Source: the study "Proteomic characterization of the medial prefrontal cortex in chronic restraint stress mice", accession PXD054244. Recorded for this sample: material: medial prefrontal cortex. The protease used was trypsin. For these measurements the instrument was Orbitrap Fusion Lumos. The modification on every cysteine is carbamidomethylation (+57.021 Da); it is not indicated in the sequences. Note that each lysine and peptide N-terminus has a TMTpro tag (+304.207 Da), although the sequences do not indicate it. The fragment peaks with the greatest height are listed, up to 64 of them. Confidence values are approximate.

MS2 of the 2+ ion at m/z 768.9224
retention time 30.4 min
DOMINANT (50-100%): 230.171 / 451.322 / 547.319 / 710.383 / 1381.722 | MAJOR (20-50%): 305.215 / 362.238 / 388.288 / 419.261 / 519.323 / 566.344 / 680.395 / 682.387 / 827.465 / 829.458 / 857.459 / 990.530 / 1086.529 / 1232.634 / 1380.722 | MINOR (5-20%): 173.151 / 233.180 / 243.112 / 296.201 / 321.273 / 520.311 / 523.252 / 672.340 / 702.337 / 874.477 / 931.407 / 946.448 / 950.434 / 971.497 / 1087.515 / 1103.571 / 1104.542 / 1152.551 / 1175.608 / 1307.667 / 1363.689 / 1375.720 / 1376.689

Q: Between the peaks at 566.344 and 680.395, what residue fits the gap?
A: gap=114.051; residue=asparagine (N); residue mass=114.043

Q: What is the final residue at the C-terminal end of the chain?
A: It is lysine (K).

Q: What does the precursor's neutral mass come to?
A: It is 1535.830 Da, since (m/z − 1.00728) × 2 gives that value.

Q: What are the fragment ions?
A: 305.215 intact tag; 362.238 b_1; 419.261 b_2; 451.322 y_1; 519.323 a_3; 547.319 b_3; 566.344 y_2; 680.395 y_3; 682.387 a_4; 710.383 b_4; 827.465 y_4; 829.458 a_5; 857.459 b_5; 971.497 b_6; 990.530 y_5; 1086.529 b_7; 1175.608 y_7

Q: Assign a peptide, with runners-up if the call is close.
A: GGQYFNDK
Estimated probability: 99%
Lower-ranked matches: n/a

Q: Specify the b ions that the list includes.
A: b1, b2, b3, b4, b5, b6 and b7.

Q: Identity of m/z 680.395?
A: The annotation at m/z 680.395 is y_3, which stands for the last 3 residues (NDK), charge 1+.

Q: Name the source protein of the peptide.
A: Synaptic vesicle glycoprotein 2A (Sv2a, Q9JIS5), residues 508 to 515.

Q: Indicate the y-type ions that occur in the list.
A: y1, y2, y3, y4, y5 and y7.